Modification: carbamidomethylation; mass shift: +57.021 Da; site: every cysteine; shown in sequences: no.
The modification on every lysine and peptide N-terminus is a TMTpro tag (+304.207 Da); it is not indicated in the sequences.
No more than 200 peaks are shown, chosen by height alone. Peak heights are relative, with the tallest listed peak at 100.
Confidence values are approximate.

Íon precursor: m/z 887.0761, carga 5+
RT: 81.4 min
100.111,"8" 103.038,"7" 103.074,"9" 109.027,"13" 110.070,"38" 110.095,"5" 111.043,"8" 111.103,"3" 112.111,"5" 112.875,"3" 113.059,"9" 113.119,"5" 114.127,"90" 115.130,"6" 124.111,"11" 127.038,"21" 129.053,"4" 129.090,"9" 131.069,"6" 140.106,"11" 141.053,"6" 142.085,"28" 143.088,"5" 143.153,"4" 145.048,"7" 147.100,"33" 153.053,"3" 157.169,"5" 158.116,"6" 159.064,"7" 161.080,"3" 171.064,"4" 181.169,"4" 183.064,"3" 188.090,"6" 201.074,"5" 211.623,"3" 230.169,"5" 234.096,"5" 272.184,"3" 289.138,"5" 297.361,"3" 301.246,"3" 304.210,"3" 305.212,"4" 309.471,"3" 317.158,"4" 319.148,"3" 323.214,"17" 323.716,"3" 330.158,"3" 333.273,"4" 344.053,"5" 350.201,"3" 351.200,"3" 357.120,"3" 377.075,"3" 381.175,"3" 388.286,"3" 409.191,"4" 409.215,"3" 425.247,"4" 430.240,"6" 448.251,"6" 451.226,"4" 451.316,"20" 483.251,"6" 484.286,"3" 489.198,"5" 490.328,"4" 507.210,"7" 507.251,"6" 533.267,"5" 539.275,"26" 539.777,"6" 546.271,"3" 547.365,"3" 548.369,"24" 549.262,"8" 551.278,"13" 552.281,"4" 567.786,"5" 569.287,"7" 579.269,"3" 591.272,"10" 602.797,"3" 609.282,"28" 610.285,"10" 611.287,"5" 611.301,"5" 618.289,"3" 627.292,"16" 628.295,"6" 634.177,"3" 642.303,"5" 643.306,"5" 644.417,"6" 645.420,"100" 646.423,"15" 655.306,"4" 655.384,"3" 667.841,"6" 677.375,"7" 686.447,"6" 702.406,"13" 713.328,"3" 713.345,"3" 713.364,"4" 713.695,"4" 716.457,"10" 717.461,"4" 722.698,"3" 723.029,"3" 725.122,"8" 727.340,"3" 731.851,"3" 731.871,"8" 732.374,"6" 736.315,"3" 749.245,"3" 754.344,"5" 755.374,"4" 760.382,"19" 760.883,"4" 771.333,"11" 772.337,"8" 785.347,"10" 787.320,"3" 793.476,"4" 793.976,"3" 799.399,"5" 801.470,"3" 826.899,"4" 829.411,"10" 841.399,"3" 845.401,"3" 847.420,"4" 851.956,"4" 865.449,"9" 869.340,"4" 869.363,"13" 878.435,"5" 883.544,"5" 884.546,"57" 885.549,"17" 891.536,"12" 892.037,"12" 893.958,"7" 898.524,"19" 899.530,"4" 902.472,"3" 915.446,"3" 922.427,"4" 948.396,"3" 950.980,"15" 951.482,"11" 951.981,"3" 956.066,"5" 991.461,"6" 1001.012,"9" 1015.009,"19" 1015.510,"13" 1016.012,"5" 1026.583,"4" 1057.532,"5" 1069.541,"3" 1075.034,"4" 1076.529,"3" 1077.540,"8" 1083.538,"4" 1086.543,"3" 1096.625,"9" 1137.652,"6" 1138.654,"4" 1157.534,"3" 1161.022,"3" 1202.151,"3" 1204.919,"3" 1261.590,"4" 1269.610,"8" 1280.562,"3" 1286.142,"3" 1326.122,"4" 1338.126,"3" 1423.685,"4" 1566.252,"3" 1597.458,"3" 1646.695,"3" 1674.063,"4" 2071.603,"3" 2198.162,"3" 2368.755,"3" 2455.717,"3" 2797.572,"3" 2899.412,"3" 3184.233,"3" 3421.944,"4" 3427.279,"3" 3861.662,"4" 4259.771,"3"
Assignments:
451.316,y1
548.369,y2
645.420,y3
323.214,y3++
716.457,y4
884.546,y6
1096.625,y8
793.476,y10++
891.536,y12++
1202.151,y16++
677.375,b4
1077.540,b7
539.275,b7++
567.786,b8++
611.301,b9++
667.841,b10++
731.871,b11++
760.382,b12++
865.449,b14++
893.958,b15++
950.980,b16++
1015.009,b17++
1083.538,b18++
722.698,b18+++
1261.590,b20++
841.399,b20+++
1423.685,b23++
1075.034,b18-NH3++
381.175,PDPA internal
549.262,PDPAAP internal
686.447,PVGK internal
702.406,GKPD internal
898.524,PVGKPD internal
110.070,immonium H
305.212,cleaved tag
323.716,y3++ 13C
539.777,b7++ 13C
646.423,y3 13C
717.461,y4 13C
723.029,b18+++ 13C
732.374,b11++ 13C
760.883,b12++ 13C
793.976,y10++ 13C
885.549,y6 13C
892.037,y12++ 13C
899.530,PVGKPD internal 13C
951.482,b16++ 13C
951.981,b16++ 13C2
1015.510,b17++ 13C
1016.012,b17++ 13C2
Possible sequences:
- GSIDREDGSLQGPIGNQHIY(ph)QPVGKPDPAAPPK (99%)
Elemental formula: C174[13C]21H312N47[15N]6O61P; Calculated monoisotopic mass: 4430.3205 Da; Precursor mass error: +5.3 ppm; Matched intensity: 40%; Protein's organism: Homo sapiens

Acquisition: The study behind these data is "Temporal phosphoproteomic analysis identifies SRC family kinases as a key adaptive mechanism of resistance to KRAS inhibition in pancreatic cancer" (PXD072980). Biological source: Homo sapiens. The study asks how KRAS-mutant pancreatic cancer cells adapt to (K)RAS inhibitors, using temporal phosphotyrosine profiling after treatment of cell lines and patient-derived models. Treatment time points are multiplexed with TMT, so each run holds several conditions of one model. Sample conditions: strain: SW1990; material: pancreatic cancer cells. Enzyme used for proteolysis: trypsin. Measured on Orbitrap Exploris 480 (HCD).